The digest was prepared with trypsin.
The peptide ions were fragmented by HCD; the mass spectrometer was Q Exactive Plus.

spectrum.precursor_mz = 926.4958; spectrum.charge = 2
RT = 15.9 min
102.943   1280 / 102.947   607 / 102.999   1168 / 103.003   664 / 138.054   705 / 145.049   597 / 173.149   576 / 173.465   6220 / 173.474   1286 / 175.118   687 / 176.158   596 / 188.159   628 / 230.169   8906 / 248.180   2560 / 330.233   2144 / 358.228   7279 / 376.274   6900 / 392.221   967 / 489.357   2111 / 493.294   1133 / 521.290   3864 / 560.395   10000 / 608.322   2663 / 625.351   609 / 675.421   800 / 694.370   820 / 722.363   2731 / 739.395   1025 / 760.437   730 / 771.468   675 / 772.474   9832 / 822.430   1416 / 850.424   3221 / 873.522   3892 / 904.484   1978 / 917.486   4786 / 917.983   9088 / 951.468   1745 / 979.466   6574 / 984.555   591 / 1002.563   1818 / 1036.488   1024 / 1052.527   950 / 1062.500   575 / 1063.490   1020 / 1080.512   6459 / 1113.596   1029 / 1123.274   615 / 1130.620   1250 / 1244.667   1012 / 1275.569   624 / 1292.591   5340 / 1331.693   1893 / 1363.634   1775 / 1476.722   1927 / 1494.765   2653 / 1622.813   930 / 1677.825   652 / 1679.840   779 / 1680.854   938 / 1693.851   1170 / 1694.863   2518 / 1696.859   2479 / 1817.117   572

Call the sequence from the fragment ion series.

The 2+ precursor at m/z 926.4958 corresponds to a neutral mass of 1850.977 Da.

y fragments, read from the C-terminus, starting with one water and one proton (19.018):
y1 376.274: +357.256 = K(+229.16)
y2 489.357: +113.083 = L/I
y3 560.395: +71.038 = A
y4 675.421: +115.026 = D
y5 772.474: +97.053 = P
y6 873.522: +101.048 = T
y7 1002.563: +129.041 = E
y8 1130.620: +128.057 = Q
y9 1244.667: +114.047 = N
y10 1331.693: +87.026 = S
y11 1494.765: +163.072 = Y
Subtracting the last y ion from MH+: 357.22 = Q with the terminal +229.16

For the b series, read from the N-terminus and start from a proton (1.007):
b1 358.228: +357.221 = Q with the terminal +229.16
b2 521.290: +163.062 = Y
b3 608.322: +87.032 = S
b4 722.363: +114.041 = N
b5 850.424: +128.061 = Q
b6 979.466: +129.042 = E
b7 1080.512: +101.046 = T
b9 1292.591: +212.079 = a gap consistent with D + P
b10 1363.634: +71.043 = A
b11 1476.722: +113.088 = L/I
From the final b ion to the whole peptide (MH+ minus water): 357.25 = K(+229.16)

The match is the peptide (+229.16)-QYSNQETPDALK(+229.16). Its calculated mass is 1850.978 Da. The ladders do not distinguish L from I.

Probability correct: 0.99
Fragment ions: y3+ = 560.395; y5+ = 772.474; parent-NH3++ = 917.983; cleaved tag = 230.169; b1+ = 358.228; y1+ = 376.274; b6+ = 979.466; b7+ = 1080.512; b9+ = 1292.591; parent-H2O++ = 917.486; y6+ = 873.522; b2+ = 521.290; b5+ = 850.424; b4+ = 722.363; b3+ = 608.322; y11+ = 1494.765; a1+ = 330.233; y2+ = 489.357; b11+ = 1476.722; y10+ = 1331.693; y7+ = 1002.563; b10+ = 1363.634; a6+ = 951.468; a5+ = 822.430; y8+ = 1130.620; a2+ = 493.294; y8-NH3+ = 1113.596; b7-NH3+ = 1063.490; y9+ = 1244.667; a4+ = 694.370; y4+ = 675.421; b9-NH3+ = 1275.569; y7-H2O+ = 984.555; b7-H2O+ = 1062.500